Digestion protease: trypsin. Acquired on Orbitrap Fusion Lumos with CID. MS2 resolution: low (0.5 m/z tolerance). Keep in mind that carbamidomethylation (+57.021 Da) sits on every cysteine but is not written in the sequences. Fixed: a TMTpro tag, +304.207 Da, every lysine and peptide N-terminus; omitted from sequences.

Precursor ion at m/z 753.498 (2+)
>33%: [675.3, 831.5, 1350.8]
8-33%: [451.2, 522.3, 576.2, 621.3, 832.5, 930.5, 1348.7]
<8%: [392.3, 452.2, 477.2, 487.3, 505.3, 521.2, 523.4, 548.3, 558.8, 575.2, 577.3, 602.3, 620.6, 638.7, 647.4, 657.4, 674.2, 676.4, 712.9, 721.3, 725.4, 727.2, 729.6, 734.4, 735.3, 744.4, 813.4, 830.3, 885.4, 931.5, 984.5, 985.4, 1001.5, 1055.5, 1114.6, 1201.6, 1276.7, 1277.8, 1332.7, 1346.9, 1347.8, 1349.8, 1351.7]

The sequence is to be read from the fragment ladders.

The neutral mass calculated from the precursor m/z 753.498 and charge 2+ is 1504.981 Da.

The y-ion series, read from the C-terminus, with a start of 19.018 (water plus a proton):
y1 451.2: +432.2 = K(+304.21)
y2 522.3: +71.1 = A
y3 621.3: +99.0 = V
y4 734.4: +113.1 = L/I
y5 831.5: +97.1 = P
y6 930.5: +99.0 = V
y7 1001.5: +71.0 = A
y8 1114.6: +113.1 = L/I
From the final y ion to the full peptide (MH+): 391.4 = S with the terminal +304.21

b series (read from the N-terminus; start 1.007, a proton):
b1 392.3: +391.3 = S with the terminal +304.21
b3 576.2: +183.9 = a gap that fits A + L/I, or P + S (order open)
b4 675.3: +99.1 = V
b6 885.4: +210.1 = a gap that fits L/I + P (order open)
b8 1055.5: +170.1 = a gap that fits A + V, or G + L/I (order open)
MH+ - H2O - last b ion: 432.5 = K(+304.21)

The peptide SLAVPIVAK is the match, with a theoretical mass of 1504.984 Da. These steps cannot tell L from I.

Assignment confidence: almost certain
Identified fragments: [(392.3, "b1"), (451.2, "y1"), (452.2, "y1 M+1"), (487.3, "b2-H2O"), (522.3, "y2"), (523.4, "y2 M+1"), (548.3, "a3"), (576.2, "b3"), (577.3, "b3 M+1"), (621.3, "y3"), (647.4, "a4"), (675.3, "b4"), (676.4, "b4 M+1"), (734.4, "y4"), (831.5, "y5"), (832.5, "y5 M+1"), (885.4, "b6"), (930.5, "y6"), (931.5, "y6 M+1"), (1001.5, "y7"), (1055.5, "b8"), (1114.6, "y8")]